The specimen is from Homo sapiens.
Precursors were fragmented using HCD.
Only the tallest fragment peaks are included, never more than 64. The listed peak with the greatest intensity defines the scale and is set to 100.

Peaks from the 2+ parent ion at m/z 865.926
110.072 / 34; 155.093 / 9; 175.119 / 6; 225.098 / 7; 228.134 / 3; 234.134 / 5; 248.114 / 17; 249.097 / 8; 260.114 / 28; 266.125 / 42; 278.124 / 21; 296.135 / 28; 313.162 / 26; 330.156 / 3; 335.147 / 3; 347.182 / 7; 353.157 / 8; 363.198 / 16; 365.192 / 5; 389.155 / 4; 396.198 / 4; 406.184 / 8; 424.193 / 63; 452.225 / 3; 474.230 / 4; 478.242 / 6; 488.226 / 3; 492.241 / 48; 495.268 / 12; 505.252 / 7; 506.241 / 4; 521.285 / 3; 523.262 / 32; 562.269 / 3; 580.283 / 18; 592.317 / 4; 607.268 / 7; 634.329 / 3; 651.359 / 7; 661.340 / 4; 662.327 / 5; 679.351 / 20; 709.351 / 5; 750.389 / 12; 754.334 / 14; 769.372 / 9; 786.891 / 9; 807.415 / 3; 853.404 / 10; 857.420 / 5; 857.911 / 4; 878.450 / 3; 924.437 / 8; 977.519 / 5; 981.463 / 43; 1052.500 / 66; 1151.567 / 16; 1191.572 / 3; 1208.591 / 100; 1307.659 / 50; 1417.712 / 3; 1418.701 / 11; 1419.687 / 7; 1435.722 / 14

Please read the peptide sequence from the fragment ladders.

The precursor sits at m/z 865.926 with charge 2+, so the neutral mass is 1729.837 Da.

Series: y; read from: C-terminus; start: water plus a proton (19.018):
y1 175.119: +156.101 = R
y3 363.198: +188.079 = a gap that fits G + M, or S + T (order open)
y4 492.241: +129.043 = E
y5 607.268: +115.027 = D
y6 754.334: +147.066 = F
y7 853.404: +99.070 = V
y8 924.437: +71.033 = A
y9 981.463: +57.026 = G
y10 1052.500: +71.037 = A
y11 1151.567: +99.067 = V
y12 1208.591: +57.024 = G
y13 1307.659: +99.068 = V
y14 1435.722: +128.063 = Q
MH+ exceeds the last y ion by 295.12, corresponding to a gap, not read here

Here is the b series, read from the N-terminus and starting from a proton (1.007):
b? 296.135: +295.128 = a gap, not read here
b? 424.193: +128.058 = Q
b? 523.262: +99.069 = V
b? 580.283: +57.021 = G
b? 679.351: +99.068 = V
b? 750.389: +71.038 = A
b? 807.415: +57.026 = G
b? 878.450: +71.035 = A
b? 977.519: +99.069 = V

What the steps support is <295.128>QVGVAGAVFDE<188.079>R; they leave the rest open.

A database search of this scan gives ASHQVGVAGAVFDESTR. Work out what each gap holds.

The gap of 295.128 is ASH, calculated 295.128.
The gap of 188.079 is ST, calculated 188.080.
Calculated mass 1729.838 Da; observed 1729.837 Da.

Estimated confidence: 99%
Annotated peaks: 110.07: Imm-H, 175.12: y1, 225.10: internal SH, 228.13: internal QV, 266.13: internal HQ, 278.12: b3-H2O, 296.14: b3, 335.15: internal SHQ-H2O, 353.16: internal SHQ, 363.20: y3, 365.19: internal HQV, 396.20: a4, 406.18: b4-H2O, 424.19: b4, 452.23: internal SHQV, 474.23: y4-H2O, 492.24: y4, 495.27: a5, 505.25: b5-H2O, 523.26: b5, 562.27: b6-H2O, 580.28: b6, 607.27: y5, 651.36: a7, 661.34: b7-H2O, 662.33: b7-NH3, 679.35: b7, 709.35: y14-H2O²⁺, 750.39: b8, 754.33: y6, 786.89: y15²⁺, 807.42: b9, 853.40: y7, 857.42: parent-NH3²⁺, 878.45: b10, 924.44: y8, 977.52: b11, 981.46: y9, 1052.50: y10, 1151.57: y11, 1191.57: y12-NH3, 1208.59: y12, 1307.66: y13, 1417.71: y14-H2O, 1418.70: y14-NH3, 1435.72: y14